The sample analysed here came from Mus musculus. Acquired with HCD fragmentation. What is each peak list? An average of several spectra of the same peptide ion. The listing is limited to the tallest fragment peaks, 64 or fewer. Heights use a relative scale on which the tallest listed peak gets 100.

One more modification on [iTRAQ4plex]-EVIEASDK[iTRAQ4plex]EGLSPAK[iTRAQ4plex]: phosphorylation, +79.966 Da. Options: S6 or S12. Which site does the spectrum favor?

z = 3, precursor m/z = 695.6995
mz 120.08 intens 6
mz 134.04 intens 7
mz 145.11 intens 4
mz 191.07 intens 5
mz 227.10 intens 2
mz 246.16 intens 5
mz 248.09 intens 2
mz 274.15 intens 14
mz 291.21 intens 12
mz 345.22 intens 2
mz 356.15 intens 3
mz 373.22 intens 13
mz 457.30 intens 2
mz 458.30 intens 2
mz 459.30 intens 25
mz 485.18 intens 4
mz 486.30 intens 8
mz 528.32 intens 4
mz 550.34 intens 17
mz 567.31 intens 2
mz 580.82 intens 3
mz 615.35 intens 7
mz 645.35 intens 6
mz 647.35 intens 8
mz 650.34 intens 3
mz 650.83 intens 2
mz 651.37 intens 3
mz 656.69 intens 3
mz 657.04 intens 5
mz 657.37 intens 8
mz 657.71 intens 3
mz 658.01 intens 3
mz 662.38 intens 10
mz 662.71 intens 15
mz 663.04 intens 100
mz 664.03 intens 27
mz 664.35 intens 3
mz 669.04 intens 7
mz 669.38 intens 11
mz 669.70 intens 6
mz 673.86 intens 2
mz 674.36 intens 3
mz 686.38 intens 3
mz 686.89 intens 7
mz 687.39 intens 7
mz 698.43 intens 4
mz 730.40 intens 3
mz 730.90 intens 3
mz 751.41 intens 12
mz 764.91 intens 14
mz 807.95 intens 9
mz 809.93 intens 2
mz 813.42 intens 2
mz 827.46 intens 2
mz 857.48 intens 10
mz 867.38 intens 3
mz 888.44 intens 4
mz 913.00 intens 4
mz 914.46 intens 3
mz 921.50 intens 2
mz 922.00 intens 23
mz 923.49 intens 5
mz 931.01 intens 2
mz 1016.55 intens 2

It is on S12, making the peptide [iTRAQ4plex]-EVIEASDK[iTRAQ4plex]EGLS[Phospho]PAK[iTRAQ4plex]. The assignment to S12 agrees with b8^2 at 580.82, b9^2 at 645.35 and b7 at 888.44, while the assignment to S6 does not.

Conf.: near certain
Peak assignments:
  663.04 p-98^3
  459.30 y3
  550.34 y8-98^2
  274.15 b1
  764.91 b12-98^2
  373.22 b2
  751.41 y12-98^2
  291.21 y1
  857.48 y14-98^2
  807.95 y13-98^2
  486.30 b3
  687.39 y11-98^2+i
  615.35 b4
  686.89 y11-98^2
  645.35 b9^2
  246.16 a1
  888.44 b7
  528.32 y4-98
  698.43 y6-98
  145.11 tag ion
  651.37 y10-98^2
  580.82 b8^2
  730.90 b11^2+i
  730.40 b11^2
  686.38 b5
  674.36 b10^2+i
  813.42 b13-98^2
  673.86 b10^2
  458.30 a3
  345.22 a2